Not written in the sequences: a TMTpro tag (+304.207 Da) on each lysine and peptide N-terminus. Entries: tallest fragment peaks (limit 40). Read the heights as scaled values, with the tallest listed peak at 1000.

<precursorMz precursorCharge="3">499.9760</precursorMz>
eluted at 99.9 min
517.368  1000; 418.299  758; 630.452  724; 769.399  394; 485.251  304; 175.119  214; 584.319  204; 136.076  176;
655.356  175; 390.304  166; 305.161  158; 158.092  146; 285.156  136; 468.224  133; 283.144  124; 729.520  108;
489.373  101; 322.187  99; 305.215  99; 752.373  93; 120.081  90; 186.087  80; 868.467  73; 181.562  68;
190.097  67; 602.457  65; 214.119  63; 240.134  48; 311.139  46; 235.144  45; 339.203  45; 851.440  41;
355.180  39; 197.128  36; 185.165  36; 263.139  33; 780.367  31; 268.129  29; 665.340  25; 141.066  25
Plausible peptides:
1. LVLVNAVYFR, 99%
Calculated mass: 1496.9040 Da
Error: +1.5 ppm
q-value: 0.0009
From protein: Serpin B6 (SERPINB6, P35237)
Protein's organism: Homo sapiens
Observed mass: 1496.906 Da
Order taken from the database: none
Fragment assignments:
  120.081 imm. F
  136.076 imm. Y
  158.092 y1-NH3
  175.119 y1
  186.087 NA internal
  214.119 VN internal
  235.144 VY-CO internal
  263.139 VY internal
  283.144 YF-CO internal
  285.156 VNA internal
  305.161 y2-NH3
  305.215 intact tag
  311.139 YF internal
  322.187 y2
  390.304 a1
  418.299 b1
  468.224 y3-NH3
  485.251 y3
  489.373 a2
  517.368 b2
  584.319 y4
  602.457 a3
  630.452 b3
  655.356 y5
  729.520 b4
  752.373 y6-NH3
  769.399 y6
  851.440 y7-NH3
  868.467 y7

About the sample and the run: Organism: Homo sapiens. Conditions of this sample: strain: HEK293T; material: cell lysate; extract: DBIA-labelled cysteine peptides, streptavidin enrichment. Proteins were proteolysed with trypsin. Note that the data were acquired on Orbitrap Eclipse with HCD fragmentation.